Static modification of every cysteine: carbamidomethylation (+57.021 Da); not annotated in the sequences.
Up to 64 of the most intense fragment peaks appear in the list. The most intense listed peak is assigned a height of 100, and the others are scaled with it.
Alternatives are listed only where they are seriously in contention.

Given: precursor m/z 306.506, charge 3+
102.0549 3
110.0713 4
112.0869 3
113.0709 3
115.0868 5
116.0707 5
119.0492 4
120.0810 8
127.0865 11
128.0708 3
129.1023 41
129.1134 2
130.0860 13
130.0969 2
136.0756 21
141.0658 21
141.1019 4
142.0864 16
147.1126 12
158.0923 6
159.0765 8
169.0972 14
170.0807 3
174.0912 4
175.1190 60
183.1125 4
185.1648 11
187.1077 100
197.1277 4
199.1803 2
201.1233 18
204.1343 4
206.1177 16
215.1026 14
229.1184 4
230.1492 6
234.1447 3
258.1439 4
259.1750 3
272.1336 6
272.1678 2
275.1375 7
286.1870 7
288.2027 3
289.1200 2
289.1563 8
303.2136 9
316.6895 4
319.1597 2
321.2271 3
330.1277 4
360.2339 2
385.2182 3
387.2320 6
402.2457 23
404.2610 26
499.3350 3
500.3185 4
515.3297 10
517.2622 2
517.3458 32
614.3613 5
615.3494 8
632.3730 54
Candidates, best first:
- ADVDLTKR 99%
Cleavages seen: 5 of 7
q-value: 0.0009
Observed mass: 916.496 Da
Assignments: 175.1190 [y1], 632.3730 [y5], 517.3458 [y4], 404.2610 [y3], 303.2136 [y2], 159.0765 [a2], 615.3494 [y5-NH3], 286.1870 [y2-NH3], 158.0923 [y1-NH3], 387.2320 [y3-NH3], 614.3613 [y5-H2O], 330.1277 [int. DVD], 316.6895 [y5++], 258.1439 [a3], 500.3185 [y4-NH3], 112.0869 [R-NH3 immonium], 259.1750 [y4++], 499.3350 [y4-H2O], 129.1134 [R immonium]

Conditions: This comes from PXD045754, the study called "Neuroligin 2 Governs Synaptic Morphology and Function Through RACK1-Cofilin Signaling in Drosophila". The sample was sourced from Drosophila melanogaster. Sample details: extract: affinity pull-down. The peptides come from proteins digested with trypsin. Acquired on Q Exactive with HCD.